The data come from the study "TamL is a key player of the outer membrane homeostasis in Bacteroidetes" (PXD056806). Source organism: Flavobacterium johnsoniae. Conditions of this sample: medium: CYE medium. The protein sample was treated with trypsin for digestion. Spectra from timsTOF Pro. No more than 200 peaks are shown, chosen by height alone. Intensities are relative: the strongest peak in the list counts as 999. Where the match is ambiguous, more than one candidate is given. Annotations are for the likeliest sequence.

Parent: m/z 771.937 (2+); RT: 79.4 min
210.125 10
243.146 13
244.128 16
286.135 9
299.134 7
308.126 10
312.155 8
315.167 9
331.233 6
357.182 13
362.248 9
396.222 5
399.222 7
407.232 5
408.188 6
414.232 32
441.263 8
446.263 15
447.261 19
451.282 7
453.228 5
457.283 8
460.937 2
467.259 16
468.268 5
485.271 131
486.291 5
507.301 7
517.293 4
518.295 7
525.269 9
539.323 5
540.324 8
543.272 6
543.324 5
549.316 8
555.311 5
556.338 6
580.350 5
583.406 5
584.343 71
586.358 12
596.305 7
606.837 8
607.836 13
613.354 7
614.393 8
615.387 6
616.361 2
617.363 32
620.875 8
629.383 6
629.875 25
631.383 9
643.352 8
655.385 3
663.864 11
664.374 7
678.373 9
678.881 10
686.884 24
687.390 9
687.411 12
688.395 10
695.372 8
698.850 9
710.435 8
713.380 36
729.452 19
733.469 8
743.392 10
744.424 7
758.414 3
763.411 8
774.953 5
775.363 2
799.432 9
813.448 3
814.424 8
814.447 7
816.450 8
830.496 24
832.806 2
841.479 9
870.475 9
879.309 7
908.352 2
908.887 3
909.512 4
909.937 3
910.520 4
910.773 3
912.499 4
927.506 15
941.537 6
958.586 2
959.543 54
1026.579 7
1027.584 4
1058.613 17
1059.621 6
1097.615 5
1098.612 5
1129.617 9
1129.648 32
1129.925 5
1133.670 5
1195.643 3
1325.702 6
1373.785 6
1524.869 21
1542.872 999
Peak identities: 331.23 -> y3, 446.26 -> y4, 517.29 -> y5, 616.36 -> y6, 729.45 -> y7, 830.50 -> y8, 959.54 -> y9, 1058.61 -> y10, 1129.65 -> y11, 629.38 -> y12 2+, 686.88 -> y13 2+, 286.14 -> b3, 414.23 -> b4, 485.27 -> b5, 584.34 -> b6, 713.38 -> b7, 814.42 -> b8, 927.51 -> b9, 1026.58 -> b10, 1097.62 -> b11, 549.32 -> b11 2+, 606.84 -> b12 2+, 407.23 -> y8-NH3 2+, 941.54 -> y9-H2O, 678.37 -> y13-NH3 2+, 396.22 -> b4-H2O, 467.26 -> b5-H2O, 695.37 -> b7-H2O, 909.51 -> b9-H2O, 1195.64 -> b12-NH3, 1542.87 -> p, 315.17 -> DKA internal, 399.22 -> IVAD internal, 678.88 -> y13-NH3 2+ M+1, 687.39 -> y13 2+ M+1, 910.52 -> b9-H2O M+1, 1027.58 -> b10 M+1, 1059.62 -> y10 M+1, 1098.61 -> b11 M+1
Peptide candidates:
1. GIDKAVETIVADLAK 99%
PTMs: none
Elemental formula: C68H119N17O23
Monoisotopic mass: 1541.8665 Da
Matched intensity: 74%
Bonds covered: 11 of 14
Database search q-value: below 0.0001
Source protein: Chaperonin GroEL (groEL, A5FIV1)
Location: 118-132
Order not shown by the fragments: G1-I2, L13-K15